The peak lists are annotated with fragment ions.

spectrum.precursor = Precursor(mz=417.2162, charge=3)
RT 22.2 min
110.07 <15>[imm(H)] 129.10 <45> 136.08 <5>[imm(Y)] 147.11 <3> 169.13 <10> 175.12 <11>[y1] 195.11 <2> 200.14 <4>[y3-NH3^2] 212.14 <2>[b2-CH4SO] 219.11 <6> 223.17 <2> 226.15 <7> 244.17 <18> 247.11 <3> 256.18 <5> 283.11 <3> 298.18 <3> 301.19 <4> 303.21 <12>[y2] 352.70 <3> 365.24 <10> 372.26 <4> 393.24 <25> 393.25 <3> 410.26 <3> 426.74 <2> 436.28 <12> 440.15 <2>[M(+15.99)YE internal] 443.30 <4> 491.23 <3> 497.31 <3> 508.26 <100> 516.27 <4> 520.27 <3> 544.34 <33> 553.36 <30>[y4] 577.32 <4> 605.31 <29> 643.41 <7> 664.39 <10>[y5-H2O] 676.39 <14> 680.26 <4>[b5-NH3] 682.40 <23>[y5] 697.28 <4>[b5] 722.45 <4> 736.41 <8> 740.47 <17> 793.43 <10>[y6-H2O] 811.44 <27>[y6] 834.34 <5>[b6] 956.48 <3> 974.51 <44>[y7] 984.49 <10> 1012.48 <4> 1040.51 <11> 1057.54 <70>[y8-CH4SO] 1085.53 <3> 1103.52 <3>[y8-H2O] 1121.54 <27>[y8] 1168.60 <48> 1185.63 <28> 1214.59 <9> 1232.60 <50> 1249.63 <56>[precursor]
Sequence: KM(+15.99)YEEHLKR [0.99]
Modified residues: oxidation on M2
Theoretical neutral mass: 1248.6285 Da
Mass error: -1.4 ppm
Matched intensity: 39%
Bond coverage: 8 of 8
Order taken from the database: none

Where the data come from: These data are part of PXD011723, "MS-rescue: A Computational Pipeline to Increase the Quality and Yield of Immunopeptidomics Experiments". Sample: Homo sapiens. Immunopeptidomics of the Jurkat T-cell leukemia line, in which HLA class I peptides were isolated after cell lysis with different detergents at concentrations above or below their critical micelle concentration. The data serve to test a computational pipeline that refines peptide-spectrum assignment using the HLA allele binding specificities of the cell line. The sample: strain: Jurkat; material: cells; health: T-cell acute lymphoblastic leukemia; treatment: lysis with sodium deoxycholate; dose: 0.25% (w/v); extract: HLA class I immunoprecipitation (W6/32); fraction: pooled odd fractions. The analysis was done without digesting the sample with a protease. For these measurements the instrument was Orbitrap Fusion Lumos.